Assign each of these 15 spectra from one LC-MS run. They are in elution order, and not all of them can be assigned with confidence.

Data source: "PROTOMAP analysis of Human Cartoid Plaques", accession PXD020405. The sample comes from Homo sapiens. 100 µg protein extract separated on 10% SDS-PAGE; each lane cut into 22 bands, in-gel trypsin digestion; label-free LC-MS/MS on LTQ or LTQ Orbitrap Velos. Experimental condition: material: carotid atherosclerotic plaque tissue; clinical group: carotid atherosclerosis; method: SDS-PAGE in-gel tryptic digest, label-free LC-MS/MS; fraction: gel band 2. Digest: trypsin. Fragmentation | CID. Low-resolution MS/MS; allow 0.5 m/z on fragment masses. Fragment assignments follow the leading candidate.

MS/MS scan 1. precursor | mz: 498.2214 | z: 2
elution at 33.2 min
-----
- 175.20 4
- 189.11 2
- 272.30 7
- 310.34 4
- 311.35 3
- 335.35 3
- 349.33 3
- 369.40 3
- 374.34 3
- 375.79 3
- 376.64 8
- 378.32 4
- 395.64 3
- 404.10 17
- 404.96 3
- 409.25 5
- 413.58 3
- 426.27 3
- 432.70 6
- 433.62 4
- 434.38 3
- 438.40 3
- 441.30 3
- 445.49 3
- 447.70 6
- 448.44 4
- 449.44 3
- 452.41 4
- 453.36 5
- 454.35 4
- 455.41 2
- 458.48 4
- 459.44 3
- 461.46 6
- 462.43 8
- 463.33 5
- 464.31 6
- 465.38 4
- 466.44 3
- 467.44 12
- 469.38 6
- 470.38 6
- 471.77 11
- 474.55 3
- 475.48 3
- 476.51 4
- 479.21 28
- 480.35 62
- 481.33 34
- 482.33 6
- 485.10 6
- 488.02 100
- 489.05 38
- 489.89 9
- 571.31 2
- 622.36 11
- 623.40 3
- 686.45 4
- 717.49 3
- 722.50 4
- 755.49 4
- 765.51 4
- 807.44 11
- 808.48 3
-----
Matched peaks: 175.20 is y1+, 189.11 is b2+, 349.33 is y2+, 374.34 is b4+, 404.10 is y6++, 462.43 is y3+, 622.36 is y4+, 623.40 is y4+ M+1, 807.44 is y6+, 808.48 is y6+ M+1
Peptide: TSGQC[Carbamidomethyl]LC[Propionamide]R [90%]
PTMs: carbamidomethylation on C5 and propionamide on C7
Precursor mass error: -4.2 ppm
Order not shown by the fragments: T1-S2, G3-Q4

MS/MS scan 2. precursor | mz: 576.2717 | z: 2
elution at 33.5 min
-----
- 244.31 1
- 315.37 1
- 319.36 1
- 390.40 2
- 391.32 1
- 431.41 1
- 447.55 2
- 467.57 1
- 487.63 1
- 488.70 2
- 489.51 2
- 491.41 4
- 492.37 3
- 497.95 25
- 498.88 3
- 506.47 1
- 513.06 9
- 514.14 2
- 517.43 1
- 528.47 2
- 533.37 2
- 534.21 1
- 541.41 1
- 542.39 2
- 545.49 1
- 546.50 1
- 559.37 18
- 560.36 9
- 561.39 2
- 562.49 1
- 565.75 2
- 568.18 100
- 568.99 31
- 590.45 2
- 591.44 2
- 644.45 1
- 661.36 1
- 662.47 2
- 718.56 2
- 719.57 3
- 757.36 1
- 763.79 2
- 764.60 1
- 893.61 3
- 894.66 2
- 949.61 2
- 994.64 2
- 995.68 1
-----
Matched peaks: 390.40 is y4+, 491.41 is y5+, 568.18 is p-NH3++
Peptide: SATC[Propionamide]QVTADGK [35%] / other [65%]

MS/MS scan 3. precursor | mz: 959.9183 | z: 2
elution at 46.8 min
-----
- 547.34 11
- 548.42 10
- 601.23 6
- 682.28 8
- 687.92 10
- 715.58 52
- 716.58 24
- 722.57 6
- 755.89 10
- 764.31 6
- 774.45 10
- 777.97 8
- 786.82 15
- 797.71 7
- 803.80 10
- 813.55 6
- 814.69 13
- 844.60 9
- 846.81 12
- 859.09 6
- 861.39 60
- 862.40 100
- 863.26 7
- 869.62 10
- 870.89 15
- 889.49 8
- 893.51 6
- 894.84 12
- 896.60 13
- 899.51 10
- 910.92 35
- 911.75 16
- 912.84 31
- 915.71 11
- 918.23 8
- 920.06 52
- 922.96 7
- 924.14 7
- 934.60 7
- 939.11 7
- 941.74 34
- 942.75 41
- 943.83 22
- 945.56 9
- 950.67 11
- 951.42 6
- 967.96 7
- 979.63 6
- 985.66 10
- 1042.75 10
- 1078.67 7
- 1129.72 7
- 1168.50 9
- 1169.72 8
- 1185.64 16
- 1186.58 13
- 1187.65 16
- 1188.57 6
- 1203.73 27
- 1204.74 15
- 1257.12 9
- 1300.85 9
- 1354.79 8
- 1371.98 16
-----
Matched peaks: 547.34 is y5+, 715.58 is y7+, 716.58 is y7+ M+1, 797.71 is y8-NH3+, 814.69 is y8+, 934.60 is b10+, 985.66 is y10+, 1042.75 is y11+, 1129.72 is y12+, 1187.65 is b13-NH3+, 1188.57 is b13-NH3+ M+1, 1300.85 is y14+, 1354.79 is b15-H2O+ or y15-NH3+, 1371.98 is y15+
Peptide: TEDSN[Deamidated]AGNSGGNVPAPDSTK [80%] / other [20%]

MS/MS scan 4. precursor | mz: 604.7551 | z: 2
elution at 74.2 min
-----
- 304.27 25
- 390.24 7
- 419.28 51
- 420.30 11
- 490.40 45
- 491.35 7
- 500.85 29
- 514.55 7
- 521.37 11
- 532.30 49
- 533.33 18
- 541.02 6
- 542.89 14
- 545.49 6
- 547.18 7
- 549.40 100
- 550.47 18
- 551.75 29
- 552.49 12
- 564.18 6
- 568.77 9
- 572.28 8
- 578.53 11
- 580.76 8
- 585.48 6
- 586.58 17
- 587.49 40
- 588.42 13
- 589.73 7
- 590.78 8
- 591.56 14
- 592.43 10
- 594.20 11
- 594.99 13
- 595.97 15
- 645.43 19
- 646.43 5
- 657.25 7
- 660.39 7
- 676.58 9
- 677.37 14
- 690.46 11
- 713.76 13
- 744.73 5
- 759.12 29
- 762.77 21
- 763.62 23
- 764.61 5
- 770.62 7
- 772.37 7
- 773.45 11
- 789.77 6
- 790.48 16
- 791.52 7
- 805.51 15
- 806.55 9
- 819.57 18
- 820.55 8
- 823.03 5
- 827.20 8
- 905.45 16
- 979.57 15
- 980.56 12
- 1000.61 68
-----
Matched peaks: 304.27 is y2+, 390.24 is b3+, 419.28 is y3+, 420.30 is y3+ M+1, 490.40 is y7++, 532.30 is y4+, 533.33 is y4+ M+1, 547.18 is b4-NH3+, 564.18 is b4+, 595.97 is p-H2O++, 645.43 is y5+, 646.43 is y5+ M+1, 660.39 is b5-NH3+, 677.37 is b5+, 772.37 is b6-H2O+, 773.45 is b6-NH3+, 790.48 is b6+, 791.52 is b6+ M+1, 819.57 is y6+, 820.55 is y6+ M+1, 905.45 is b7+, 979.57 is y7+
Peptide: DNC[Carbamidomethyl]C[Propionamide]ILDER [90%]
PTMs: carbamidomethylation on C3 and propionamide on C4
Precursor mass error: -0.4 ppm
Order not shown by the fragments: D1-N2, E8-R9

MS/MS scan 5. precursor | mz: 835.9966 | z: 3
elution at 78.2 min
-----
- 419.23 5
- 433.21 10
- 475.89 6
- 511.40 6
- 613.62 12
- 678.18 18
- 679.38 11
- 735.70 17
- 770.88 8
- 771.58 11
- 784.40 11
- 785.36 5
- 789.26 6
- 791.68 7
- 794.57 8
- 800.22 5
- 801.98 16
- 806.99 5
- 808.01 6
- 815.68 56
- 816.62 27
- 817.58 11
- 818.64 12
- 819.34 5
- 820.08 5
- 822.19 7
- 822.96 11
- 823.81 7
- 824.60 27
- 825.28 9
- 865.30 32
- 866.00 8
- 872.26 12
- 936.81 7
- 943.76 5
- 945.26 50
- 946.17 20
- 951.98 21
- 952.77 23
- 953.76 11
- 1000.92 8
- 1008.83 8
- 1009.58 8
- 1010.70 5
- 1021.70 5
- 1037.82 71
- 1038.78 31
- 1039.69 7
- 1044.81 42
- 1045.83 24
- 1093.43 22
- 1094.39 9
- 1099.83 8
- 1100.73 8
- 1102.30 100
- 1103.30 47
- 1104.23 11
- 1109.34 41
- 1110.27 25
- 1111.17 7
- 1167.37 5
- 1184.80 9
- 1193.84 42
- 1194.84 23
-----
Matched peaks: 433.21 is b3+, 475.89 is y8++, 511.40 is y9++, 613.62 is y11++, 678.18 is y12++, 735.70 is y13++, 794.57 is y6+, 815.68 is y14++, 865.30 is y15++, 945.26 is y16++, 1008.83 is y17++, 1037.82 is b18++ or y18++, 1093.43 is b19-H2O++, 1102.30 is b19++, 1109.34 is y19++
Peptide: C[Carbamidomethyl]EE[Methyl]GQC[Carbamidomethyl]VC[Carbamidomethyl]DEGFAGVDC[Carbamidomethyl]SEKR [45%] / C[Carbamidomethyl]E[Methyl]EGQC[Carbamidomethyl]VC[Carbamidomethyl]DEGFAGVDC[Carbamidomethyl]SEKR [30%] / C[Carbamidomethyl]EEGQC[Carbamidomethyl]VC[Carbamidomethyl]D[Methyl]EGFAGVDC[Carbamidomethyl]SEKR [5%] / other [20%]
Same sequence; the site is what is uncertain.

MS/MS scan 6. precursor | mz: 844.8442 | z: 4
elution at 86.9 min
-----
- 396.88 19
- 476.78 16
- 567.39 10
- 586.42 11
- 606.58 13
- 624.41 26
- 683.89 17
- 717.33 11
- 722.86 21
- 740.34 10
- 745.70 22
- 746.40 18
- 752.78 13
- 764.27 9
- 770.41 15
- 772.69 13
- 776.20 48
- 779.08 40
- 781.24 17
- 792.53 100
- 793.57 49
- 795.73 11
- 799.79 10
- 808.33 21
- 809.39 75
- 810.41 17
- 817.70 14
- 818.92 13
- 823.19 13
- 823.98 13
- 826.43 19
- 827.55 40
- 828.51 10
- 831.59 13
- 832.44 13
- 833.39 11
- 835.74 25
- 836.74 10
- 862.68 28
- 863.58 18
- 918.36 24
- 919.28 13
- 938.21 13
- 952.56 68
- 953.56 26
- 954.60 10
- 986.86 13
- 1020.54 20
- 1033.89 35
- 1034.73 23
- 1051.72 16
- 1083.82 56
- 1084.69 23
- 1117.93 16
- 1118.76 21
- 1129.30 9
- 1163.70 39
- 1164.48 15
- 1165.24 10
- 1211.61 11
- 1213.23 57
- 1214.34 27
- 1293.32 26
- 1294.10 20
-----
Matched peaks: 396.88 is y8++, 567.39 is y5+, 624.41 is y6+, 776.20 is b20+++, 792.53 is y8+, 793.57 is y8+ M+1, 809.39 is b21+++, 952.56 is y9+, 953.56 is y9+ M+1, 1033.89 is b18++ or y19++, 1051.72 is y10+, 1083.82 is b19++, 1163.70 is b20++, 1211.61 is y11+, 1213.23 is b21++, 1293.32 is b22++
Peptide: DRPC[Carbamidomethyl]QN[Deamidated]GGQC[Carbamidomethyl]HDSESSSYVC[Carbamidomethyl]VC[Carbamidomethyl]PAGFTGSR [35%] / other [65%]

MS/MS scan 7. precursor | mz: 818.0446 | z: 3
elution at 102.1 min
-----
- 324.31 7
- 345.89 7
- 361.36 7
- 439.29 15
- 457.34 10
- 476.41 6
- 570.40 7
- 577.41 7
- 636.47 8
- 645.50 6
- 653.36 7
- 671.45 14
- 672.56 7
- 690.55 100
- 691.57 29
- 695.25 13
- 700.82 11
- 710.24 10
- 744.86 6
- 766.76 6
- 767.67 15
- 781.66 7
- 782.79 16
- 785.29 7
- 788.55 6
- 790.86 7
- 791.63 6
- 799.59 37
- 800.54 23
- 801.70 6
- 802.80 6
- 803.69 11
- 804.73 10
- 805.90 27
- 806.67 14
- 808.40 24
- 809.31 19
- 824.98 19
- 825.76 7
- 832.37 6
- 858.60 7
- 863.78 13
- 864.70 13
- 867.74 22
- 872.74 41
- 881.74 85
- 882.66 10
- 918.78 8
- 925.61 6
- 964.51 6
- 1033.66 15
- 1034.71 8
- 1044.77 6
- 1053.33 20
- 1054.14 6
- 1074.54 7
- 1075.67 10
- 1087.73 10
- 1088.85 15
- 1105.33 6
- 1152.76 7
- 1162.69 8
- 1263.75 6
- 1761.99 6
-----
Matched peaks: 345.89 is y6++, 690.55 is y6+, 691.57 is y6+ M+1, 710.24 is b12++, 803.69 is y7+, 872.74 is b7+, 881.74 is b15++, 918.78 is y8+, 1033.66 is y9+, 1034.71 is y9+ M+1, 1044.77 is b18-H2O++, 1162.69 is y10+, 1263.75 is y11+
Peptide: LVYQ[Deamidated]HDDSETTEDDIPFVATR [75%] / other [25%]

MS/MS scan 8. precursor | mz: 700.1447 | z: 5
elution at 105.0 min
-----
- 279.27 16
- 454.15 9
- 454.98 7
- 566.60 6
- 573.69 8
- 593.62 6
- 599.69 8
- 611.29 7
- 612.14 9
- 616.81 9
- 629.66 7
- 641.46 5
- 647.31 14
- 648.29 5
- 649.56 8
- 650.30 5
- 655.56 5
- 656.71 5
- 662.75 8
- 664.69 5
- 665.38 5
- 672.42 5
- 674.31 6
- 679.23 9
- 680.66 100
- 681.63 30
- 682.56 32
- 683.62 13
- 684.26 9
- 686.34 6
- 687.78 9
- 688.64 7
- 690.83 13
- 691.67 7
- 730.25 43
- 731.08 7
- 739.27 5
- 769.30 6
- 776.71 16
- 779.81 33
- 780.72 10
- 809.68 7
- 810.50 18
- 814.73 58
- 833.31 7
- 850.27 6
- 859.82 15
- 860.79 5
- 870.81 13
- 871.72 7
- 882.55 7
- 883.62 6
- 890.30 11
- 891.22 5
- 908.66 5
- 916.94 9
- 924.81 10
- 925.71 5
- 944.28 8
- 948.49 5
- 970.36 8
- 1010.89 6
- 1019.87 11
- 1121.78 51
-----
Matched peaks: 612.14 is b12++, 662.75 is b13++, 680.66 is y12++, 730.25 is y13++, 776.71 is b15++, 779.81 is y14++, 833.31 is b16++, 890.30 is b17++ or b9-H2O+, 916.94 is y16++, 970.36 is b18++ or b28-H2O+++, 1019.87 is b19++
Peptide: IEPSSSHVAEGQ[Deamidated]TLDLNC[Carbamidomethyl]VVPGQAHAQVTWHK [25%] / IEPSSSHVAEGQTLDLNC[Carbamidomethyl]VVPGQAHAQ[Deamidated]VTWHK [20%] / IEPSSSHVAEGQTLDLN[Deamidated]C[Carbamidomethyl]VVPGQAHAQVTWHK [15%] / IEPSSSHVAEGQTLDLNC[Carbamidomethyl]VVPGQ[Deamidated]AHAQVTWHK [10%] / other [30%]
Same sequence; the site is what is uncertain.

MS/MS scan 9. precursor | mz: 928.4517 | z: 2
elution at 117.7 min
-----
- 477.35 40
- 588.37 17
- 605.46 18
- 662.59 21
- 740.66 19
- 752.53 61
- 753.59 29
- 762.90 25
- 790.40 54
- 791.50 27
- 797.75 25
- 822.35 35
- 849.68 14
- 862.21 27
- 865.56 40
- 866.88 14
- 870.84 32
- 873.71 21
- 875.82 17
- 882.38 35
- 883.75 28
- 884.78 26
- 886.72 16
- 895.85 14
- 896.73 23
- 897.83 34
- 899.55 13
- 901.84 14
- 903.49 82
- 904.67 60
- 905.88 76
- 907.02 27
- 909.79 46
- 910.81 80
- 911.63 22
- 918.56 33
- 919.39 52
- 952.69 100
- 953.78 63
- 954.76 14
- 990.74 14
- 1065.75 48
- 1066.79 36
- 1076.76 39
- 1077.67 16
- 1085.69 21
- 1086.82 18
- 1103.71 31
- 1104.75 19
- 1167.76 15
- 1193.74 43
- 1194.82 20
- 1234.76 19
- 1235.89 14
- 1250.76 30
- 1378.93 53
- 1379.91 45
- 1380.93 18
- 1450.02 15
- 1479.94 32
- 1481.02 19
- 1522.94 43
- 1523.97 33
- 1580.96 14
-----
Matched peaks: 477.35 is y4+ or b4+, 588.37 is y5-NH3+, 605.46 is y5+, 740.66 is y13++, 752.53 is y6+, 753.59 is y6+ M+1, 790.40 is b7+, 791.50 is b7+ M+1, 822.35 is y14++, 865.56 is y7+, 870.84 is y15++, 903.49 is b8+, 904.67 is b8+ M+1, 919.39 is p-H2O++, 952.69 is y8+, 953.78 is y8+ M+1, 990.74 is b9+, 1065.75 is y9+, 1066.79 is y9+ M+1, 1085.69 is b10-H2O+, 1086.82 is b10-H2O+ M+1, 1103.71 is b10+, 1104.75 is b10+ M+1, 1193.74 is y10+, 1194.82 is y10+ M+1, 1250.76 is b11+, 1378.93 is y12+, 1379.91 is y12+ M+1, 1479.94 is y13+, 1481.02 is y13+ M+1, 1580.96 is b14+
Peptide: DPYTGQQISLFQAMQK as its M+1 isotope [85%] / other [15%]
PTMs: none
Order not shown by the fragments: G5-Q6, Q12-M14, Q15-K16

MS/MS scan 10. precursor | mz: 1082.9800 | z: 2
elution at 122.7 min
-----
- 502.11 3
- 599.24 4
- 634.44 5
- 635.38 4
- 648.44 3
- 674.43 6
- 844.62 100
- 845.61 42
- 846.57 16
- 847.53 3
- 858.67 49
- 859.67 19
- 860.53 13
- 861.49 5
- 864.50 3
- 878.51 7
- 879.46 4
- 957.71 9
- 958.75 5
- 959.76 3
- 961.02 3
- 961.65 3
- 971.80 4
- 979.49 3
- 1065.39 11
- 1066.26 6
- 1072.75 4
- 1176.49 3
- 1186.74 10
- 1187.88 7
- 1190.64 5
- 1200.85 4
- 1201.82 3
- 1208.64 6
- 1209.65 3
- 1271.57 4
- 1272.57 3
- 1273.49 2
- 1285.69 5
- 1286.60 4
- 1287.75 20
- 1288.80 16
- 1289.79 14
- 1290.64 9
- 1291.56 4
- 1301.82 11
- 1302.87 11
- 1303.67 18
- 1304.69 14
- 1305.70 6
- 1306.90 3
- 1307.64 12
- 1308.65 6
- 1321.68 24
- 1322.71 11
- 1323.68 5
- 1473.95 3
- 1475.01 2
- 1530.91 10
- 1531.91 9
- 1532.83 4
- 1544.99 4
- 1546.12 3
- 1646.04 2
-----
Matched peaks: 634.44 is y5+, 674.43 is b6-H2O+, 844.62 is y7+, 845.61 is y7+ M+1, 878.51 is b7+, 879.46 is b7+ M+1, 957.71 is y8+, 958.75 is y8+ M+1, 979.49 is b8+, 1072.75 is y9+, 1186.74 is y10+, 1187.88 is y10+ M+1, 1190.64 is b10-H2O+, 1208.64 is b10+, 1209.65 is b10+ M+1, 1287.75 is y11+, 1288.80 is y11+ M+1, 1303.67 is b11-H2O+, 1304.69 is b11-H2O+ M+1, 1321.68 is b11+, 1322.71 is b11+ M+1, 1473.95 is y12+, 1475.01 is y12+ M+1, 1530.91 is y13+, 1531.91 is y13+ M+1, 1646.04 is y14+
Peptide: E[Methyl]C[Carbamidomethyl]DTDGWTNDIPIC[Carbamidomethyl]EVVK [45%] / EC[Carbamidomethyl]D[Methyl]TDGWTNDIPIC[Carbamidomethyl]EVVK [35%] / EC[Carbamidomethyl]DTD[Methyl]GWTNDIPIC[Carbamidomethyl]EVVK [5%]
Same sequence; the site is what is uncertain.

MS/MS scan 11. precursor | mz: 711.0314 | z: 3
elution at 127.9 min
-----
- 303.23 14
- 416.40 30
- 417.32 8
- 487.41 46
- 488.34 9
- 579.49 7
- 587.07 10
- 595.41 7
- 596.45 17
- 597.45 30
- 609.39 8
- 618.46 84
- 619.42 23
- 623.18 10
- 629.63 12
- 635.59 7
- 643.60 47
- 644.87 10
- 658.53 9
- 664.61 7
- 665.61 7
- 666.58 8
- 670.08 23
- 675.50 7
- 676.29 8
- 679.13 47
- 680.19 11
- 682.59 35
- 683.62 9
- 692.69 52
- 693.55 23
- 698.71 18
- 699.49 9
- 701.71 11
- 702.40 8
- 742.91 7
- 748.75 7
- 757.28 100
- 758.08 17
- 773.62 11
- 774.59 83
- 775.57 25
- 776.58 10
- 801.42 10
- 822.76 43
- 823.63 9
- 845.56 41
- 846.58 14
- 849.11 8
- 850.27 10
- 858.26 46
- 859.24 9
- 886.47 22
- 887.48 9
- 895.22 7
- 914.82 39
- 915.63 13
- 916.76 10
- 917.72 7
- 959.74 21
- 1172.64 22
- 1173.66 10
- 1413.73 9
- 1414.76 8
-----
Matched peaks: 303.23 is y2+, 416.40 is y3+, 417.32 is y3+ M+1, 487.41 is y4+, 488.34 is y4+ M+1, 618.46 is y5+, 619.42 is y5+ M+1, 658.53 is b6+, 679.13 is b13++, 748.75 is b15-H2O++, 757.28 is b15++, 774.59 is y7+, 775.57 is y7+ M+1, 801.42 is y15++, 822.76 is b16++, 845.56 is y8+, 846.58 is y8+ M+1, 858.26 is b17++, 886.47 is b8+, 887.48 is b8+ M+1, 914.82 is b18++
Peptide: VIESTQDLGN[Deamidated]DLAGVMALQR [95%]
PTMs: deamidation on N10
Precursor mass error: +4.5 ppm
Order not shown by the fragments: V1-T5, D7-L8, G9-L12, G14-V15, Q19-R20

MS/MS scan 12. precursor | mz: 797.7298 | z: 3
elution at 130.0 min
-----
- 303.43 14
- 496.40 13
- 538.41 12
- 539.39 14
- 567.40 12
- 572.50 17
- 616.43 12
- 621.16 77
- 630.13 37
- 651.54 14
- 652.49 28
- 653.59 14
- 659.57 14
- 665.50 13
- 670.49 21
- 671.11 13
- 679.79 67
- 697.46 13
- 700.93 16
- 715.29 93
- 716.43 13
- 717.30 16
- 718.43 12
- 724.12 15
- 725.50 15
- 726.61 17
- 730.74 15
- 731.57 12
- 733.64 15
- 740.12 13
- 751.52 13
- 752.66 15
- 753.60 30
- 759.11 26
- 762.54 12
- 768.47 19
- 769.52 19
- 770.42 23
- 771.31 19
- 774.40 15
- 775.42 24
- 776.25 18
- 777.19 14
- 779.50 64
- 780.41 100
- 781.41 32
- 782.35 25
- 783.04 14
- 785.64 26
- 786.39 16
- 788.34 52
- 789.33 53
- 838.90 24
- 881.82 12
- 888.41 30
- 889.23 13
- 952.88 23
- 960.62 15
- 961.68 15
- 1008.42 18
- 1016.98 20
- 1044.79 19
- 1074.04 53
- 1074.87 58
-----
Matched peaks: 572.50 is y5+, 616.43 is b5+, 715.29 is b6+, 838.90 is y15++, 888.41 is y16++, 960.62 is y9+, 1016.98 is y18++, 1074.87 is y19++
Peptide: DKDQEVLLQ[Deamidated]TFLDDASPGDKR [90%]
PTMs: deamidation on Q9
Precursor mass error: +3.1 ppm
Order not shown by the fragments: D1-K2, Q4-E5, L7-L12, D13-S16, P17-R21

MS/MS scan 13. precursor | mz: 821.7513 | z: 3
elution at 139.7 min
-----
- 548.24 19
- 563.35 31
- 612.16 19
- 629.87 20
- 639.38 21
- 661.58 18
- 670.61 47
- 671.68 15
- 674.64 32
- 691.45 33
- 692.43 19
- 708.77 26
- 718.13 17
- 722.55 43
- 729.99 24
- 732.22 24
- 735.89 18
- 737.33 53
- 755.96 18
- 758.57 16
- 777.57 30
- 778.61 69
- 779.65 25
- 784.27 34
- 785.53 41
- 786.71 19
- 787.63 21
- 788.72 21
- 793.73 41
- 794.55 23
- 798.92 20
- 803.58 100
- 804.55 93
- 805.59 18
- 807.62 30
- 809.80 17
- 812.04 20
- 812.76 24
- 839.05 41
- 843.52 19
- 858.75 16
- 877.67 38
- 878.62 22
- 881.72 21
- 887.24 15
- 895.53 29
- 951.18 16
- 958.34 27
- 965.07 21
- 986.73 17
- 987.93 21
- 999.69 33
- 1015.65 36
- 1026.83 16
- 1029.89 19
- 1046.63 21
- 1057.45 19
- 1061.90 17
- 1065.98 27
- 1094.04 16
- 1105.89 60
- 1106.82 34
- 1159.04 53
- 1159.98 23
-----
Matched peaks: 563.35 is y5+, 691.45 is y6+, 692.43 is y6+ M+1, 718.13 is y13++, 778.61 is y7+, 779.65 is y7+ M+1, 803.58 is b7+, 877.67 is y8+, 878.62 is y8+ M+1, 881.72 is y16++, 887.24 is b16++, 951.18 is b17++, 1015.65 is b18++, 1029.89 is b9+, 1105.89 is y10+, 1106.82 is y10+ M+1, 1159.04 is b21++ or b10+
Peptide: SEEIKDTILQ[Deamidated]TVDLVSQETGEK [75%] / other [25%]

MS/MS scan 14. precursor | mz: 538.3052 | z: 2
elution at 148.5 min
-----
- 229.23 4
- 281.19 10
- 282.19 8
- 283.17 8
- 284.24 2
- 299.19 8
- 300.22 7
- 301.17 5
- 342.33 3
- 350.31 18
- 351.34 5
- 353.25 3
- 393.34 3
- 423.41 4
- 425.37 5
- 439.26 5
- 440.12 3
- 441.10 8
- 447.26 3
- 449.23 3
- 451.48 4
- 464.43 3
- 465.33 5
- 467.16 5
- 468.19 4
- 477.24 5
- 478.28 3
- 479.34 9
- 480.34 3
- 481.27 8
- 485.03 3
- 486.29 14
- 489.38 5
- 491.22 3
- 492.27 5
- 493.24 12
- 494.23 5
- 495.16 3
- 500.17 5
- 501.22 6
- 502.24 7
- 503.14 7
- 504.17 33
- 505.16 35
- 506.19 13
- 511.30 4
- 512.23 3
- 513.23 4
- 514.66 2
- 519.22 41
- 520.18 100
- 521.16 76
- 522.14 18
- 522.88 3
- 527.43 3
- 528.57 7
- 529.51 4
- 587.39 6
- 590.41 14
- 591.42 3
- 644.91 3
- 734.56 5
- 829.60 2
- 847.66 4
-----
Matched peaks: 229.23 is y2+, 342.33 is y3+, 486.29 is b5+, 489.38 is y4+, 587.39 is b6+, 590.41 is y5+, 591.42 is y5+ M+1, 734.56 is b7+, 829.60 is b8-H2O+, 847.66 is b8+
Peptide: GDVTLTFLPL [45%] / other [55%]

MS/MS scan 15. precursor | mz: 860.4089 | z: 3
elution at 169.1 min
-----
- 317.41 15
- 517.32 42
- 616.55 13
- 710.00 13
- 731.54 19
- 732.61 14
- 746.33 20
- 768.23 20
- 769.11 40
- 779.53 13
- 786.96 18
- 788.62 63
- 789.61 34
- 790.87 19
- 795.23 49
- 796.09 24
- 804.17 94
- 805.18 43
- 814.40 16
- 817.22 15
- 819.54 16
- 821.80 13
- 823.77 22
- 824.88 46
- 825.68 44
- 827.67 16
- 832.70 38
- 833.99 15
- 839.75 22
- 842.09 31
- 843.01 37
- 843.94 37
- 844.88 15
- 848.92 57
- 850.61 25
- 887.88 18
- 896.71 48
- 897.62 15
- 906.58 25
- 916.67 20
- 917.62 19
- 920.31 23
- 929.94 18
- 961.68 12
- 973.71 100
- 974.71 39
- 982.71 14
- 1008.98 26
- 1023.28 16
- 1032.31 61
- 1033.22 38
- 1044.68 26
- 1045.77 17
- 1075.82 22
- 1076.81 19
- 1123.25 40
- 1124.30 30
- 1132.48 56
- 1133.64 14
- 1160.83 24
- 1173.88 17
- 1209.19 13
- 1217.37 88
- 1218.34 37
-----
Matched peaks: 317.41 is y3+, 517.32 is y5+, 616.55 is y6+, 731.54 is y7+, 788.62 is y8+, 789.61 is y8+ M+1, 804.17 is b14++, 832.70 is b15++, 896.71 is b16++, 916.67 is y9+, 961.68 is b8+, 973.71 is y10+, 974.71 is y10+ M+1, 982.71 is b18++, 1023.28 is b19-H2O++, 1032.31 is b19++, 1044.68 is y11+, 1045.77 is y11+ M+1, 1075.82 is b20++, 1132.48 is b21++, 1160.83 is b22++, 1173.88 is y12+, 1217.37 is b23++
Peptide: AHE[Methyl]PTYFTVDC[Carbamidomethyl]AEAGQGDVSIGIK [35%] / AHEPTYFTVDC[Carbamidomethyl]AE[Methyl]AGQGDVSIGIK [30%] / AHEPTYFTVD[Methyl]C[Carbamidomethyl]AEAGQGDVSIGIK [15%] / other [20%]
Same sequence; the site is what is uncertain.